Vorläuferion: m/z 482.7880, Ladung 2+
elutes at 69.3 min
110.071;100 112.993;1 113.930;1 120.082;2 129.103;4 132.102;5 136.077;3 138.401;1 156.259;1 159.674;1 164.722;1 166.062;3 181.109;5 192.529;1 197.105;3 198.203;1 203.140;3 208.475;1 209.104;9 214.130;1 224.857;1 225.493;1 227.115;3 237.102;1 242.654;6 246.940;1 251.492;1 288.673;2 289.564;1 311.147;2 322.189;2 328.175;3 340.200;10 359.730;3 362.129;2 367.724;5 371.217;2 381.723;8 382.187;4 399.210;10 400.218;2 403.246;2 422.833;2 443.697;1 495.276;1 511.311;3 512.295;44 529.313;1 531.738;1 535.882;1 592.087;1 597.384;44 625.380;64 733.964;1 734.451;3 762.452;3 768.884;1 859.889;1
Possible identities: {"GRNALIHAL": 0.99}
Mods: none
Formula: C42H73N15O11
Cleavages seen: 7 of 8
Protein: 2-5A-dependent ribonuclease (RNASEL, Q05823)
Position in protein: 202-210
Organism: Homo sapiens
Observed mass: 963.561 Da
Order not fixed by the main ion series: G1-R2
Peaks accounted for: imm. H (110.071), y1 (132.102), int(HA-CO) (181.109), b2-NH3 (197.105), y2 (203.140), int(HA) (209.104), b2 (214.130), b3-NH3 (311.147), y3-H2O (322.189), b3 (328.175), y3 (340.200), a4 (371.217), b7^2 (381.723), b4-NH3 (382.187), b4 (399.210), b5 (512.295), a6 (597.384), b6 (625.380)

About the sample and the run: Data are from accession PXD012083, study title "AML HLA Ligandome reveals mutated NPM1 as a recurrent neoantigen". Species sampled: Homo sapiens. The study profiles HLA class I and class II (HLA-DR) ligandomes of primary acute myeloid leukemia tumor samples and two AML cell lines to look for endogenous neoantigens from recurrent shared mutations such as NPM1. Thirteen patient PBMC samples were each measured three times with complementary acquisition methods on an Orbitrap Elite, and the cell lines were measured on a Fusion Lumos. Experimental condition: material: peripheral blood mononuclear cells; clinical group: acute myeloid leukemia; extract: HLA-bound peptides (immunoprecipitation). Peptides analyzed as is, no protease digest. Peptide fragmentation: HCD.